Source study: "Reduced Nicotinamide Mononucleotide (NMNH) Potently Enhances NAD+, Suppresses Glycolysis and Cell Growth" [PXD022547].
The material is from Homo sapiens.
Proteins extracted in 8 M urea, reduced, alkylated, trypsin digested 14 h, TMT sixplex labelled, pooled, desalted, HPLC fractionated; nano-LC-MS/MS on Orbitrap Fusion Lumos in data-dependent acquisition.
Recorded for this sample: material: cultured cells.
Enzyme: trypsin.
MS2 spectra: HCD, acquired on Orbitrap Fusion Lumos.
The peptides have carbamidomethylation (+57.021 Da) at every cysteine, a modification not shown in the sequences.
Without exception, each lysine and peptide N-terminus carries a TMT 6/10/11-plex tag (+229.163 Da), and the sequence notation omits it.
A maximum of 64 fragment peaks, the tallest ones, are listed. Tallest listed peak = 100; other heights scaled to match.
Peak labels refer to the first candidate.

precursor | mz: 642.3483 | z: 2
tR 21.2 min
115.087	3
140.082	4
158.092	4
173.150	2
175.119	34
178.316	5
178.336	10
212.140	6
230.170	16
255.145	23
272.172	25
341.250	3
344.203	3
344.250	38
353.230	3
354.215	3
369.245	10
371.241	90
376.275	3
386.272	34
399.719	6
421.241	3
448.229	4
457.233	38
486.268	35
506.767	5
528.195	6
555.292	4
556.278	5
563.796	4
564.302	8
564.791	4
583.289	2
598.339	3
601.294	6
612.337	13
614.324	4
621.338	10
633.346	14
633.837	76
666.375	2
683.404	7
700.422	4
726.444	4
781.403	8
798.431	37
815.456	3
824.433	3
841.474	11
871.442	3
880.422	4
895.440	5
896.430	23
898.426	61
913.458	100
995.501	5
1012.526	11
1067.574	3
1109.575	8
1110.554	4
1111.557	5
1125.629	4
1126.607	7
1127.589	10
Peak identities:
* 175.119 = y1
* 272.172 = y2
* 371.241 = y3
* 486.268 = y4
* 601.294 = y5
* 898.426 = y8
* 386.272 = b1
* 683.404 = b4
* 798.431 = b5
* 399.719 = b5++
* 913.458 = b6
* 457.233 = b6++
* 1012.526 = b7
* 506.767 = b7++
* 1109.575 = b8
* 555.292 = b8++
* 158.092 = y1-NH3
* 255.145 = y2-NH3
* 353.230 = y3-H2O
* 354.215 = y3-NH3
* 583.289 = y5-H2O
* 880.422 = y8-H2O
* 666.375 = b4-NH3
* 781.403 = b5-NH3
* 895.440 = b6-H2O
* 896.430 = b6-NH3
* 448.229 = b6-H2O++
* 995.501 = b7-NH3
* 633.346 = precursor-H2O++
* 633.837 = precursor-NH3++
* 528.195 = internal PAEDD
* 230.170 = intact tag
Top hit: RPAEDDVPR, secure, 99%
Chemical formula: C51[13C]4H91N16[15N]O18 | Intensity explained: 78% | Cleavages seen: 6 of 8 | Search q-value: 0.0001 | Organism: Homo sapiens | Observed mass: 1282.682 Da | Order not shown by the fragments: P2-E4